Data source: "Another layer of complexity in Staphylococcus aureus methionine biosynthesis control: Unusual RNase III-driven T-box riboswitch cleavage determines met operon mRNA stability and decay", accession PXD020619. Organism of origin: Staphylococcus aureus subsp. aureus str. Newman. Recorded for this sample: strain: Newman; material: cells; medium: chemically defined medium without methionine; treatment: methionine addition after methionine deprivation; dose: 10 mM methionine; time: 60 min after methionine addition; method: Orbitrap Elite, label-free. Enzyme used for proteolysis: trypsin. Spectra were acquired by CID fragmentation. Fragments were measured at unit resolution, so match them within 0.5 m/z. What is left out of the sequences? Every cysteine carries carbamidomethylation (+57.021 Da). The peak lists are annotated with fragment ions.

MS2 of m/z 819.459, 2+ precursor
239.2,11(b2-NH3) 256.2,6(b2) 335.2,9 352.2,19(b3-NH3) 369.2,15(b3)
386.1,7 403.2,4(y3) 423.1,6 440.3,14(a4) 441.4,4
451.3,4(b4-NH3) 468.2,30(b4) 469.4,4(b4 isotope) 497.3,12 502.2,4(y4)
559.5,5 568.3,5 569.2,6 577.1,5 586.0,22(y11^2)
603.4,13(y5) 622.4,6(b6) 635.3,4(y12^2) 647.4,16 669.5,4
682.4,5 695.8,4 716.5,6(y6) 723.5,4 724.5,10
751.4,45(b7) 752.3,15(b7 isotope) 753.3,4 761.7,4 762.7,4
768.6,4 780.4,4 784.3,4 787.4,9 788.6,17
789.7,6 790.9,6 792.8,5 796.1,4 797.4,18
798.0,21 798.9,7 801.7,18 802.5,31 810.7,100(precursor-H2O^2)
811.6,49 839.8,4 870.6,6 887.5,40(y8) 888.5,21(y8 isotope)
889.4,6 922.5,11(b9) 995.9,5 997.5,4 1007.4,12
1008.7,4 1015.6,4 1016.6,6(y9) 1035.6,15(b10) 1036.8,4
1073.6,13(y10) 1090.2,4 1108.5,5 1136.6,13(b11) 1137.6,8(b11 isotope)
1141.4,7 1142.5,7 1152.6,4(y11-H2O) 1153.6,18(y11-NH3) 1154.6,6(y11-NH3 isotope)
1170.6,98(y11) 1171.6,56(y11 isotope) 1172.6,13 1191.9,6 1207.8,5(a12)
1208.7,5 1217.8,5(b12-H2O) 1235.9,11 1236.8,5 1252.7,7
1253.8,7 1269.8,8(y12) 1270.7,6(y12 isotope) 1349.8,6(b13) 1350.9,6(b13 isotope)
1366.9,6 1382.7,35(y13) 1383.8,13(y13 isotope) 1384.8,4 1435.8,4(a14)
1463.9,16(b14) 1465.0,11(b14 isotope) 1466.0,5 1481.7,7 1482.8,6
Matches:
* VRLVPGEGNITVNNR [99%]
Modifications: none; Formula: C69H120N24O22; Calculated monoisotopic mass: 1636.9009 Da; Matched intensity: 61%; Bond coverage: 12 of 14; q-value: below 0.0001; Protein match: Small ribosomal subunit protein uS9 (rpsI, A6QJ59); Protein positions: 19-33; Species: Staphylococcus aureus; Order not fixed by the main ion series: V1-R2, G8-N9